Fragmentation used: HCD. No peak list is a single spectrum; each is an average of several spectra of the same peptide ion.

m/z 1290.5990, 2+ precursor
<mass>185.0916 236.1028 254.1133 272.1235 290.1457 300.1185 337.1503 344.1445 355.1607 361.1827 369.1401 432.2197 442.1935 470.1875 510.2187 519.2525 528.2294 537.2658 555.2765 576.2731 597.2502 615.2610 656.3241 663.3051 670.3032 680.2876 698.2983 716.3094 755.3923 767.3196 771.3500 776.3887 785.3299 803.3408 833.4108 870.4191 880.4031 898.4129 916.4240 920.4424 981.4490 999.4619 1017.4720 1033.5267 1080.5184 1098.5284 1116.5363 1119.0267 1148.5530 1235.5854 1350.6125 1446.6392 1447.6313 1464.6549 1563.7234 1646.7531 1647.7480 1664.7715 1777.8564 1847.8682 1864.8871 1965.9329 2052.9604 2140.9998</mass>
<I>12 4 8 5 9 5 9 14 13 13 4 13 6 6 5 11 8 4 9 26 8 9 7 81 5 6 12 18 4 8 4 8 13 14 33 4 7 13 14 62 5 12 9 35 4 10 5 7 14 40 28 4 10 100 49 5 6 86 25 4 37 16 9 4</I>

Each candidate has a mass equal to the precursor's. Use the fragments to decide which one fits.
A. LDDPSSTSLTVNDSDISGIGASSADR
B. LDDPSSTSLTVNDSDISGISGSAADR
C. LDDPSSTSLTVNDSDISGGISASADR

Result: B, LDDPSSTSLTVNDSDISGISGSAADR. For the b and y ions, the match counts are 26 for A, 29 for B and 26 for C.

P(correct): 0.99
Peak assignments:
- 185.0916: int(PS)
- 254.1133: int(PSS-H2O)
- 272.1235: int(PSS)
- 290.1457: y2
- 300.1185: int(DPS)
- 344.1445: b3
- 361.1827: y3
- 432.2197: y4
- 510.2187: b5-H2O
- 519.2525: y5
- 528.2294: b5
- 576.2731: y6
- 597.2502: b6-H2O
- 615.2610: b6
- 663.3051: y7
- 698.2983: b7-H2O
- 716.3094: b7
- 776.3887: y8
- 785.3299: b8-H2O
- 803.3408: b8
- 833.4108: y9
- 898.4129: b9-H2O
- 916.4240: b9
- 920.4424: y10
- 999.4619: b10-H2O
- 1017.4720: b10
- 1033.5267: y11
- 1098.5284: b11-H2O
- 1116.5363: b11
- 1119.0267: y23++
- 1148.5530: y12
- 1235.5854: y13
- 1350.6125: y14
- 1446.6392: y15-H2O
- 1447.6313: y15-NH3
- 1464.6549: y15
- 1563.7234: y16
- 1646.7531: y17-H2O
- 1647.7480: y17-NH3
- 1664.7715: y17
- 1777.8564: y18
- 1847.8682: y19-NH3
- 1864.8871: y19
- 1965.9329: y20
- 2052.9604: y21